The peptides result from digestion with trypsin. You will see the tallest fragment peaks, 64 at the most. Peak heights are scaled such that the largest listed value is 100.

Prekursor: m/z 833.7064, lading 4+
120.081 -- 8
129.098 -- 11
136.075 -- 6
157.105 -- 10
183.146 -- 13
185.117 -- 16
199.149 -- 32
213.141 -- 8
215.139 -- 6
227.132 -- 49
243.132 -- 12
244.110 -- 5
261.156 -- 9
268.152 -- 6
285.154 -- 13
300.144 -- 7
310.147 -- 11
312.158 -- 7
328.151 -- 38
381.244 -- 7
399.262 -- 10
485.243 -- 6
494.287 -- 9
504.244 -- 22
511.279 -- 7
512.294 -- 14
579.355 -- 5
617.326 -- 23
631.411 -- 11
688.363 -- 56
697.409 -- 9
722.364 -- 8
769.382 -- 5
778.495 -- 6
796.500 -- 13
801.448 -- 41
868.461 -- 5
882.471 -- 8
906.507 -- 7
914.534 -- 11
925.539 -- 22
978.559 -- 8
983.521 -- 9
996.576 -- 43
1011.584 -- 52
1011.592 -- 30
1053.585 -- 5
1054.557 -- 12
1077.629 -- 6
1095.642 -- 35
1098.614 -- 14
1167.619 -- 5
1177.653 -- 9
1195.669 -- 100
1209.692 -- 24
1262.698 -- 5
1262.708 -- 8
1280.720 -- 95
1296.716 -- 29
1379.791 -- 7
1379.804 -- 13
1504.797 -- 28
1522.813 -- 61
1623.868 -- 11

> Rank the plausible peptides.
ILATLQGVEAVNAVLESTPETPSPLIAINENK (high, 99%)

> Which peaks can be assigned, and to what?
m/z 1195.67: y11
m/z 1280.72: b13
m/z 1522.81: y14
m/z 688.36: y6
m/z 1011.58: y9
m/z 996.58: b10
m/z 801.45: y7
m/z 328.15: TPE internal
m/z 1095.64: b11
m/z 1296.72: y12
m/z 1504.80: y14-H2O
m/z 1209.69: b12
m/z 617.33: y5
m/z 504.24: y4
m/z 925.54: b9
m/z 1098.61: y10
m/z 796.50: b8
m/z 285.15: QGV internal
m/z 243.13: LE internal
m/z 1623.87: y15
m/z 914.53: y8
m/z 399.26: b4
m/z 261.16: y2
m/z 1177.65: y11-H2O
m/z 1262.71: b13-H2O
m/z 978.56: b10-H2O
m/z 1379.79: b14
m/z 1077.63: b11-H2O
m/z 215.14: TL internal
m/z 244.11: y4-NH3^2
m/z 579.36: PSPLIA internal

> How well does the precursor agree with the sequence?
Theoretical m/z = 833.7053, thus error = +1.3 ppm.